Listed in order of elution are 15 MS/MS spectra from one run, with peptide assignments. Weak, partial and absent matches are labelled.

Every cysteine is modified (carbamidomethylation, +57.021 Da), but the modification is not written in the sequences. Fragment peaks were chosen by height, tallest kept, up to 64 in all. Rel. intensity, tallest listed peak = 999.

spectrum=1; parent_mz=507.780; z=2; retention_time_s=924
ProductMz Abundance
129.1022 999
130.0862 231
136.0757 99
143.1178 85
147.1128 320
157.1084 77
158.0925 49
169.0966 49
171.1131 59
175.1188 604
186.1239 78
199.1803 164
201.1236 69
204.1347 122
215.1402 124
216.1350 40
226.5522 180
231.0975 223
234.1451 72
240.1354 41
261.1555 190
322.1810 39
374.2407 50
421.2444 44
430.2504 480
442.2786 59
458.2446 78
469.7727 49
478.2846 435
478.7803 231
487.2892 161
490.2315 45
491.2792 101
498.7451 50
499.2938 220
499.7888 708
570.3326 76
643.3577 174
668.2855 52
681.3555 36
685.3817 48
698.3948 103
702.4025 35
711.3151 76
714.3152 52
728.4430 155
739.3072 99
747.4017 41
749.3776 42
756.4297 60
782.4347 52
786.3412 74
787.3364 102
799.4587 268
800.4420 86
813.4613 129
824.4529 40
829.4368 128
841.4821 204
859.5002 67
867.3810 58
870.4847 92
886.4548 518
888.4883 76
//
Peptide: KGMQQARPV
Chance of being right: 90%
Modified residues: none
Theoretical neutral mass: 1013.5440 Da
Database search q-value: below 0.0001
From protein: Elongation factor G (Ferpe_0029, H9U9J8)
Identified fragments: y8 (886.4548), y7 (829.4368), y2 (215.1402), y6 (698.3948), b2 (186.1239), y5 (570.3326), y4 (442.2786), b2-NH3 (169.0966)

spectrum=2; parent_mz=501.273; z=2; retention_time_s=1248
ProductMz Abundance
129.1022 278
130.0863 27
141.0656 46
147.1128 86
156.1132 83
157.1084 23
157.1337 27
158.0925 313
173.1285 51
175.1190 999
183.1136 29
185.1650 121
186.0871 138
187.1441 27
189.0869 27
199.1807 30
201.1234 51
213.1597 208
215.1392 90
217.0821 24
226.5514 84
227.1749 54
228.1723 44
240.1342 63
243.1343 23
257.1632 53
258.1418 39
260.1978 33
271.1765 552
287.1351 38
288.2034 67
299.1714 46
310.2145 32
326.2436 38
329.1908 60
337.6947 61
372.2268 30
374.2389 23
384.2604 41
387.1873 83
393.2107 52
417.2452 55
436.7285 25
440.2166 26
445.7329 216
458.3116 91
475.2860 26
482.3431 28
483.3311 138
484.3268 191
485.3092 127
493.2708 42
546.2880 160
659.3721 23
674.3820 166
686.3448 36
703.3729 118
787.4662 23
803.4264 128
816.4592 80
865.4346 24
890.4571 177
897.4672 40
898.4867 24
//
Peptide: NAINNTNLK
Chance of being right: 90%
Modified residues: none
Theoretical neutral mass: 1000.5302 Da
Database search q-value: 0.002
From protein: Transketolase (Ferpe_1960, H9UER5)
Identified fragments: a3 (271.1765), a2 (158.0925), y1-H2O (129.1022), b2 (186.0871), y6 (703.3729), y1 (147.1128), y7 (816.4592), b3 (299.1714), y6-NH3 (686.3448), y2 (260.1978), y1-NH3 (130.0863), y4 (475.2860), y3 (374.2389)

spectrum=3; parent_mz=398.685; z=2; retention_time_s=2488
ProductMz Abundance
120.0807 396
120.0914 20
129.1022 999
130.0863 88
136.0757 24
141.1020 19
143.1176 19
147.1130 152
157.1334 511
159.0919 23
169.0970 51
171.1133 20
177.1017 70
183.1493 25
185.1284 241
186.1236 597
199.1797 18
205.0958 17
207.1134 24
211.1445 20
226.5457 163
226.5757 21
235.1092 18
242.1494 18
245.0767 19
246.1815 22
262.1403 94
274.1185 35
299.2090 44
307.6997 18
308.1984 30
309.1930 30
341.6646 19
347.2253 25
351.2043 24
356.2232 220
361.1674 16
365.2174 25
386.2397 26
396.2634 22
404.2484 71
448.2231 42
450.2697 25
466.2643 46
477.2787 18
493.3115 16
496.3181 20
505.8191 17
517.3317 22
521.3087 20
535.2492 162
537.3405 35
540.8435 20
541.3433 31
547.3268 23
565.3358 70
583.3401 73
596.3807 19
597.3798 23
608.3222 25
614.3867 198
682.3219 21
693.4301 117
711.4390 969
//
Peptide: GGFSWDK
Chance of being right: 85%
Modified residues: none
Theoretical neutral mass: 795.3552 Da
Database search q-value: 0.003
From protein: ABC-type dipeptide transport system, periplasmic component (Ferpe_1837, H9UEE5)
Identified fragments: y1-H2O (129.1022), imm. F (120.0807), y4 (535.2492), y1 (147.1130), y2 (262.1403), y1-NH3 (130.0863), y3 (448.2231), imm. W (159.0919), y5 (682.3219), y5++ (341.6646), y6-H2O++ (361.1674)

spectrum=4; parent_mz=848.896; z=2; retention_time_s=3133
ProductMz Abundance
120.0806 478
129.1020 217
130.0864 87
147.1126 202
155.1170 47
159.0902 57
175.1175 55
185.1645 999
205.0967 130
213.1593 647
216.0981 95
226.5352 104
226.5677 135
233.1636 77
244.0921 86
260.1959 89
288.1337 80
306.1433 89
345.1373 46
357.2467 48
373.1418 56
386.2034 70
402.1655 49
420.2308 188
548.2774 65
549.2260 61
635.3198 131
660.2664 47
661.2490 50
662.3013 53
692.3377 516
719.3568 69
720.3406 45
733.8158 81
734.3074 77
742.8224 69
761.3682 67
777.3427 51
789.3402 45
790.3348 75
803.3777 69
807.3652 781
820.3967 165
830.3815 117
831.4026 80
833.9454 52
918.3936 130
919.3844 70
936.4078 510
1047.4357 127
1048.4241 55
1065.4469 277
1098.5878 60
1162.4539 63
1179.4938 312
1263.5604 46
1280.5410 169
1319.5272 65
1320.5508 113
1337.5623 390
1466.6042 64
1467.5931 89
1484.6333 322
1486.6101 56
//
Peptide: VIFGTNEEN(deam)GSQCLK
Chance of being right: 99%
Modified residues: deamidation on N9
Theoretical neutral mass: 1695.7774 Da
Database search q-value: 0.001
From protein: Dipeptidase, putative (Ferpe_1227, H9UCS2)
Identified fragments: a2 (185.1645), y7 (807.3652), b2 (213.1593), y6 (692.3377), y8 (936.4078), imm. F (120.0806), y12 (1337.5623), y13 (1484.6333), y10 (1179.4938), y9 (1065.4469), y1-H2O (129.1020), y1 (147.1126), y3 (420.2308), y11 (1280.5410), y5 (635.3198), y8-H2O (918.3936), int FG (205.0967), y9-H2O (1047.4357), int TN (216.0981), y2 (260.1959), y13-NH3 (1467.5931), int FGT (306.1433), y1-NH3 (130.0864), int NE (244.0921), y13-H2O++ (733.8158), int FGT-H2O (288.1337), y13-NH3++ (734.3074), y7-NH3 (790.3348), y8-NH3 (919.3844), y13++ (742.8224), y13-H2O (1466.6042), y10-NH3 (1162.4539), y9-NH3 (1048.4241), int TNE (345.1373)

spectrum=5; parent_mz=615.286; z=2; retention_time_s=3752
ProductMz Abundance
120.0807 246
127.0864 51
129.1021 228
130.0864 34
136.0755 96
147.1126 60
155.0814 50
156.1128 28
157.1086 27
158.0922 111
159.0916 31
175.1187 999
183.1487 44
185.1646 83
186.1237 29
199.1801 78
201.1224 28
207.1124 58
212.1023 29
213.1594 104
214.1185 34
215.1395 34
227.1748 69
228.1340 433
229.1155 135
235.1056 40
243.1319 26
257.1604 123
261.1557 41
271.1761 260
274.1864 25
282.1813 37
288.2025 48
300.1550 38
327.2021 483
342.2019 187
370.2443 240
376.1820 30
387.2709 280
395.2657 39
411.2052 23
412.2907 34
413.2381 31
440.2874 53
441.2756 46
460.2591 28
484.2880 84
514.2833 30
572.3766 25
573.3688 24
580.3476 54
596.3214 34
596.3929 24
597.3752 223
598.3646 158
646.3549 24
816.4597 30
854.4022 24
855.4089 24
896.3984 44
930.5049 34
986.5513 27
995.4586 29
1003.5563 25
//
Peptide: FSVDEYIDNK
Chance of being right: 60%
Identified fragments: imm. F (120.0807), y1-H2O (129.1021), imm. Y (136.0755), y1 (147.1126), a2 (207.1124), y7 (896.3984), y2 (261.1557), b2 (235.1056), y1-NH3 (130.0864), y3 (376.1820), y8 (995.4586)

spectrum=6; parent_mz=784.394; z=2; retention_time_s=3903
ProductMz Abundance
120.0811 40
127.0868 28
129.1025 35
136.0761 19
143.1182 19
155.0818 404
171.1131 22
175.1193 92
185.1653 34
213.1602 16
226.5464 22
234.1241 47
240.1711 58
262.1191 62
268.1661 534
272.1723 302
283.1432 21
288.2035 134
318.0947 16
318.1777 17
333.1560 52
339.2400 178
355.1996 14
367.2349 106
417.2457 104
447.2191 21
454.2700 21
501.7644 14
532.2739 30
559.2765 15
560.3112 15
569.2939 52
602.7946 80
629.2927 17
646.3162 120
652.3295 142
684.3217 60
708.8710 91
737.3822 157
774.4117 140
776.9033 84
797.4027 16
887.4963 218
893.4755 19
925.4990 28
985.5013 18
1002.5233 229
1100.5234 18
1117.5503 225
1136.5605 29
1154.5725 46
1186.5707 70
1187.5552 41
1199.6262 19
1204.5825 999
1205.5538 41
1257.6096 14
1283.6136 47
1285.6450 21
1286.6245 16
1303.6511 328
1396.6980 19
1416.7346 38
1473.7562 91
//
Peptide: NFAVNEGYLIENGK
Chance of being right: 70%
Identified fragments: b2 (262.1191), b3 (333.1560), a2 (234.1241), imm. F (120.0811), y1-H2O (129.1025), y10 (1136.5605), y4 (447.2191), y8 (893.4755), imm. Y (136.0761), y3 (318.1777)

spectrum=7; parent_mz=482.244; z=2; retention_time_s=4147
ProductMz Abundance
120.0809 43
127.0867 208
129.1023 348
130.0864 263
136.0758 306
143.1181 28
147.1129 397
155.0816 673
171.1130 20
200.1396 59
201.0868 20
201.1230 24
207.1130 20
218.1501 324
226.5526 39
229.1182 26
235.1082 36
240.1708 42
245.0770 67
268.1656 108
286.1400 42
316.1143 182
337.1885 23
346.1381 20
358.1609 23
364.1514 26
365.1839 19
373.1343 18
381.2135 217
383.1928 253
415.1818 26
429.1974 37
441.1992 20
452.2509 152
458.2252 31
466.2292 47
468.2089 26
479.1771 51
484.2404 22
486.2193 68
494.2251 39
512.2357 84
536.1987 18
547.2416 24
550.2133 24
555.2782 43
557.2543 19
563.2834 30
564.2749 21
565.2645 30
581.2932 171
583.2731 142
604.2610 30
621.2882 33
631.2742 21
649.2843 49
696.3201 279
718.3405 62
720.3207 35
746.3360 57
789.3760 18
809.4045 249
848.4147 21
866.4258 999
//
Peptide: PGLDEAYAK
Chance of being right: 99%
Modified residues: none
Theoretical neutral mass: 962.4709 Da
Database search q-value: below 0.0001
From protein: Carbohydrate ABC transporter substrate-binding protein, CUT1 family (Ferpe_0815, H9UBN8)
Identified fragments: y8 (866.4258), b2 (155.0816), y1 (147.1129), y1-H2O (129.1023), y2 (218.1501), imm. Y (136.0758), y6 (696.3201), y1-NH3 (130.0864), b4 (383.1928), y7 (809.4045), y3 (381.2135), a2 (127.0867), int DEA (316.1143), y5 (581.2932), y4 (452.2509), b6 (583.2731), b3 (268.1656), b5 (512.2357), int DE (245.0770), a7 (718.3405), y2-H2O (200.1396), b7 (746.3360), int DEAY (479.1771), a6 (555.2782), a3 (240.1708), int GLD (286.1400), b5-H2O (494.2251), int LDEA (429.1974), int AY (235.1082), y5-H2O (563.2834), b6-H2O (565.2645), int GL-CO (143.1181), int EAY (364.1514), int LD (229.1182), int GLDE (415.1818), y2-NH3 (201.1230), int LDE (358.1609), a5 (484.2404), y8-H2O (848.4147), int EAY-H2O (346.1381), int GL (171.1130), int AY-CO (207.1130), int EA (201.0868), b4-H2O (365.1839)

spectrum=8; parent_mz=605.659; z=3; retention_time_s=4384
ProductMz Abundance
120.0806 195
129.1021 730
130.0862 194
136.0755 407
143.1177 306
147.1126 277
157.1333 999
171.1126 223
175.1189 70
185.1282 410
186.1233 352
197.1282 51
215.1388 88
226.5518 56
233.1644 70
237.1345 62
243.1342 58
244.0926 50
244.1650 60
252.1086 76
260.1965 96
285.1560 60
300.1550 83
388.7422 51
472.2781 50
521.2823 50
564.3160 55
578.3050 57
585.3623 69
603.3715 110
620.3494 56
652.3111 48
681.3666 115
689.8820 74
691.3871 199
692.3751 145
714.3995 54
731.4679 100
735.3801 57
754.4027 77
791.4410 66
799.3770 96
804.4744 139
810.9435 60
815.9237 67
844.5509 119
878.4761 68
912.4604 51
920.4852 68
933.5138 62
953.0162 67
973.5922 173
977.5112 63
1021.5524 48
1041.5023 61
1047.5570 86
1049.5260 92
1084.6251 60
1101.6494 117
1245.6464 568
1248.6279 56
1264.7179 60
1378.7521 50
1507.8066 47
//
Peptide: AIAEGKPVEEVQQ(deam)LFR
Chance of being right: 45%
Not ruled out: ALAEGKPVEEVQQ(deam)LFR [45%]
The I/L forms fit the peaks equally well.
Identified fragments, taking the likeliest candidate: a2 (157.1333), y10 (1245.6464), b2 (185.1282), imm. F (120.0806), y5 (692.3751), y8 (1049.5260), y1 (175.1189), y7 (920.4852), y14++ (815.9237), y6 (791.4410), y4 (564.3160)

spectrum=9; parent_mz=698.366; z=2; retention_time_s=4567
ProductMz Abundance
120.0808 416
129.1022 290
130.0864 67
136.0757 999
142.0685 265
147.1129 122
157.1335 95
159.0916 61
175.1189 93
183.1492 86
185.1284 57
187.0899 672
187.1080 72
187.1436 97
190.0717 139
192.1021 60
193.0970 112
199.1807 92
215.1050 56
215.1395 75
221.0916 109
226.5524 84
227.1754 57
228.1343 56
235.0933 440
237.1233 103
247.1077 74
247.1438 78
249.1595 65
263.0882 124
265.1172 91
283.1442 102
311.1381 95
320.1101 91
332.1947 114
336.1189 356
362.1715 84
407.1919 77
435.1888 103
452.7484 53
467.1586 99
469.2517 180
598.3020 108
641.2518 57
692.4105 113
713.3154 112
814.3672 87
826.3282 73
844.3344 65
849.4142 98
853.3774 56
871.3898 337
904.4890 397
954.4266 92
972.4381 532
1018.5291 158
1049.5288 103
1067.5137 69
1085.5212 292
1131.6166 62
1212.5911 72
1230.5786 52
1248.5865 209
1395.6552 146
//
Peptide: YTINPDFSLAVR
Chance of being right: 80%
Identified fragments: imm. Y (136.0757), imm. F (120.0808), y8 (904.4890), y9 (1018.5291), y6 (692.4105), a2 (237.1233), y1 (175.1189), b2 (265.1172), b2-H2O (247.1077), y10 (1131.6166), y8++ (452.7484)

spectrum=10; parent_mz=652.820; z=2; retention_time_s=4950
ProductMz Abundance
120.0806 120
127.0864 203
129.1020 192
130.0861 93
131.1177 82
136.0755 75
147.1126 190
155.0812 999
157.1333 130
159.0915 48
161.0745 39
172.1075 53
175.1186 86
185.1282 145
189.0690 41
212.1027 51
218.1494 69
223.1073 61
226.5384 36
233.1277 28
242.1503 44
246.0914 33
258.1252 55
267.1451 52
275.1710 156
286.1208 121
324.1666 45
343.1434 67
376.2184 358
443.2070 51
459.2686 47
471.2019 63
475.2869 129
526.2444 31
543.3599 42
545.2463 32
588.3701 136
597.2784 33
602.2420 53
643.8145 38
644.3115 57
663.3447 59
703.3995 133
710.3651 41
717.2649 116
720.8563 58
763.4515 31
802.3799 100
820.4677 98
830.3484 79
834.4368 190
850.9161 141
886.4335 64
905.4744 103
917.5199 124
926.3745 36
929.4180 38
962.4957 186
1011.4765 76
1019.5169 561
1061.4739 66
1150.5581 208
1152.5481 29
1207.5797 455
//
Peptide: PGMGGAMDLVTGAK
Chance of being right: 99%
Modified residues: none
Theoretical neutral mass: 1303.6264 Da
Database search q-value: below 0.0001
From protein: 3-oxoacid CoA-transferase, B subunit (Ferpe_0537, H9UAY2)
Identified fragments: b2 (155.0812), y11 (1019.5169), y13 (1207.5797), y4 (376.2184), y12 (1150.5581), a2 (127.0864), y1-H2O (129.1020), y8 (834.4368), y1 (147.1126), y10 (962.4957), y3 (275.1710), y6 (588.3701), y7 (703.3995), y5 (475.2869), b3 (286.1208), b8 (717.2649), y9 (905.4744), y1-NH3 (130.0861), b9 (830.3484), y2 (218.1494), b4 (343.1434), b6 (471.2019), prec-NH3++ (644.3115), a3 (258.1252), b7 (602.2420), a6 (443.2070), int GM (189.0690), int GM-CO (161.0745), b10 (929.4180), prec-H2O++ (643.8145), int GMG (246.0914)

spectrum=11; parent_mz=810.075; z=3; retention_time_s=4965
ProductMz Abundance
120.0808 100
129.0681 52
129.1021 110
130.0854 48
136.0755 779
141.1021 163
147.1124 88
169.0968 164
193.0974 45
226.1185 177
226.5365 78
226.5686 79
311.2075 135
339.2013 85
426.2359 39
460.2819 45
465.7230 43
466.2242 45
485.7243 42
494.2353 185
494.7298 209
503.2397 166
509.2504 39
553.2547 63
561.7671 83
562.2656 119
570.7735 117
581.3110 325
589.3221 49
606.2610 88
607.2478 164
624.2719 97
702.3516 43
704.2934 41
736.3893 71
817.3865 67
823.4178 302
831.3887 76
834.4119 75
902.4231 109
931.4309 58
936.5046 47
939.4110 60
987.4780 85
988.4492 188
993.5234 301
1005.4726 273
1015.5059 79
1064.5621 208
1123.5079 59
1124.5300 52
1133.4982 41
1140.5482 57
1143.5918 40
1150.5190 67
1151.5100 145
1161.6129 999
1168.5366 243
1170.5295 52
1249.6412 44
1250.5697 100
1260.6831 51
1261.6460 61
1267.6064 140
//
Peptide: QTAAHDPLNGYVPAGISFEEALK
Chance of being right: 99%
Modified residues: none
Theoretical neutral mass: 2427.2070 Da
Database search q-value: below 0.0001
From protein: Urocanate hydratase (hutU, H9UEG2)
Identified fragments: y11 (1161.6129), imm. Y (136.0755), y11++ (581.3110), y7 (823.4178), y9 (993.5234), b10 (1005.4726), b11 (1168.5366), b10-NH3++ (494.7298), y10 (1064.5621), b10-NH3 (988.4492), b10-H2O++ (494.2353), int PAG (226.1185), b10++ (503.2397), int PA (169.0968), b6-NH3 (607.2478), int PA-CO (141.1021), b11-NH3 (1151.5100), b12 (1267.6064), y1-H2O (129.1021), imm. F (120.0808), b12-NH3 (1250.5697), b6 (624.2719), b6-H2O (606.2610), y1 (147.1124), int PAGI (339.2013), b8 (834.4119), y6 (736.3893), b8-NH3 (817.3865), b11-H2O (1150.5190), b9-NH3 (931.4309), a11 (1140.5482), y12 (1260.6831), y5 (589.3221), y1-NH3 (130.0854), y8 (936.5046), y4 (460.2819), b9-H2O++ 13C (466.2242), b9-H2O++ (465.7230), b7-NH3 (704.2934), y11-H2O (1143.5918), b5 (509.2504), int PAGIS (426.2359)

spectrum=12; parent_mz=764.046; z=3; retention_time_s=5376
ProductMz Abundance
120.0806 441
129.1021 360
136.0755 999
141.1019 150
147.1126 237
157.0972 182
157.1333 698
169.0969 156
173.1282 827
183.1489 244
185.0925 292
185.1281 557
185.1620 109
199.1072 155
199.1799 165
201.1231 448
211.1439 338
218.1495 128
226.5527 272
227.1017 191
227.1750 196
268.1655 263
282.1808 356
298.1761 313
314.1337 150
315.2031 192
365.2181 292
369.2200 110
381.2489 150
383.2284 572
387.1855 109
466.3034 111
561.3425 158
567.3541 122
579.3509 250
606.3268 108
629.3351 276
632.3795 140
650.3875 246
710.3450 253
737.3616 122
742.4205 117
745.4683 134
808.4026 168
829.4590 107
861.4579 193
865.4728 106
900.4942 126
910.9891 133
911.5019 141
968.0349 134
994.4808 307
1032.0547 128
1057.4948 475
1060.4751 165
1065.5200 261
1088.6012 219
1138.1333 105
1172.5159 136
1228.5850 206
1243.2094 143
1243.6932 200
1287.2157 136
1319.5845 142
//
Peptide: TVLSADVTALFDPSYPDVHDK
Chance of being right: 90%
Modified residues: none
Theoretical neutral mass: 2289.1165 Da
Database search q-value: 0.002
From protein: M18 family aminopeptidase (Ferpe_0782, H9UBK6)
Identified fragments: imm. Y (136.0755), a2 (173.1282), b4-H2O (383.2284), y9 (1057.4948), b2 (201.1231), imm. F (120.0806), y1-H2O (129.1021), y6 (710.3450), y1 (147.1126), y11 (1319.5845), y10 (1172.5159), int LSAD (387.1855)

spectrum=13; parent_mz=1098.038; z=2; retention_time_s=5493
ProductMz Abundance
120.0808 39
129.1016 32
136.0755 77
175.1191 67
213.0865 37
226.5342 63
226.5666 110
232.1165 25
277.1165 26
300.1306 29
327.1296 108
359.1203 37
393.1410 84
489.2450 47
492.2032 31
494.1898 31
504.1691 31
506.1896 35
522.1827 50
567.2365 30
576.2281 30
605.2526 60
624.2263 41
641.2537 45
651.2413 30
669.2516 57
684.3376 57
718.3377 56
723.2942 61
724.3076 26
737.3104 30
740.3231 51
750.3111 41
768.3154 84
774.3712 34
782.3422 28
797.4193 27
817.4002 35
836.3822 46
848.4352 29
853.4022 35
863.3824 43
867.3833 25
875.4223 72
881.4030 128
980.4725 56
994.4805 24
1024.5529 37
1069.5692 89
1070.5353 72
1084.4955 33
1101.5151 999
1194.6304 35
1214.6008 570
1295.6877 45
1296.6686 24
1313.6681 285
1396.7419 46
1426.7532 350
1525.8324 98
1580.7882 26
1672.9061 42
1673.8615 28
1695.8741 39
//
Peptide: YGGDEFVLVLPETGVENAER as its M+1 isotope
Chance of being right: 99%
Modified residues: none
Theoretical neutral mass: 2193.0590 Da
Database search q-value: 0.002
From protein: Diguanylate cyclase (GGDEF) domain-containing protein (Ferpe_1355, H9UD39)
Identified fragments: y10 (1101.5151), y11 (1214.6008), y13 (1426.7532), y12 (1313.6681), b8 (881.4030), y14 (1525.8324), b4 (393.1410), b7 (768.3154), imm. Y (136.0755), y8 (875.4223), y1 (175.1191), b6 (669.2516), b9 (980.4725), a7 (740.3231), b5 (522.1827), y4 (489.2450), a6 (641.2537), b7-H2O (750.3111), imm. F (120.0808), int GGDE (359.1203), y7 (774.3712), y10-NH3 (1084.4955), b5-H2O (504.1691), a5 (494.1898), b6-H2O (651.2413), int EF (277.1165)

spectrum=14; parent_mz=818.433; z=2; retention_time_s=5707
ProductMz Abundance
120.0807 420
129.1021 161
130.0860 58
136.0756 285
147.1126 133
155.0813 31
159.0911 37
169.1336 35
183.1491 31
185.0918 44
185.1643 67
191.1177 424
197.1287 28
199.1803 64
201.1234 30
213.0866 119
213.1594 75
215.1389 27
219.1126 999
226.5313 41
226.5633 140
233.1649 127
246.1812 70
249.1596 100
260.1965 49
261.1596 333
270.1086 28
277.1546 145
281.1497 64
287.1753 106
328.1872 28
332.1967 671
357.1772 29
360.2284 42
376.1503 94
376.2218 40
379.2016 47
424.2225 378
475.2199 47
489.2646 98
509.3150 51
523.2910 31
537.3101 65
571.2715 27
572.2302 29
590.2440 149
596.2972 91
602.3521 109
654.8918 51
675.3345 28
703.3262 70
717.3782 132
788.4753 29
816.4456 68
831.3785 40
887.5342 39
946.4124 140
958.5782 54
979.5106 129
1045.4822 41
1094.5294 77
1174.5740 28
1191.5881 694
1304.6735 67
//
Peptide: AFLLPDYVDIQ(deam)NVK
Chance of being right: 95%
Not ruled out: AFLLPDYVDIQN(deam)VK [5%]
These differ only in where the modification sits.
Modified residues: deamidation on Q11
Theoretical neutral mass: 1634.8556 Da
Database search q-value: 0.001
From protein: Molecular chaperone (Small heat shock protein) (Ferpe_0340, H9UAD8)
Identified fragments, taking the likeliest candidate: b2 (219.1126), y10 (1191.5881), b3 (332.1967), a2 (191.1177), imm. F (120.0807), int FL (261.1596), imm. Y (136.0756), y1-H2O (129.1021), int PDYVD (590.2440), y1 (147.1126), y6 (717.3782), y8 (979.5106), int FL-CO (233.1649), int PD (213.0866), y5 (602.3521), y4 (489.2646), int PDY (376.1503), y10++ (596.2972), y9 (1094.5294), int PDYVDI (703.3262), y2 (246.1812), y7 (816.4456), y11 (1304.6735), y1-NH3 (130.0860), int PDYV (475.2199), int PD-CO (185.0918), int IQ(deam)N (357.1772), int VDI (328.1872)

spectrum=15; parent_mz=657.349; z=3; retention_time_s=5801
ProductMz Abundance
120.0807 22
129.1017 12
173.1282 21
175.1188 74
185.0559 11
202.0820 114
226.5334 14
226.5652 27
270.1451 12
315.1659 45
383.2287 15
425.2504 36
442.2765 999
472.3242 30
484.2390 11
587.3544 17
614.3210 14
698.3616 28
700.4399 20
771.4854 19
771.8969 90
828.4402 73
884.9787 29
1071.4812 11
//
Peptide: not identified

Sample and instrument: Sample species: Fervidobacterium pennivorans DSM 9078. Experimental condition: strain: DSM 9078; genome: CP003260. Enzymatic digestion was performed using trypsin. The spectra were recorded on Orbitrap Exploris 480.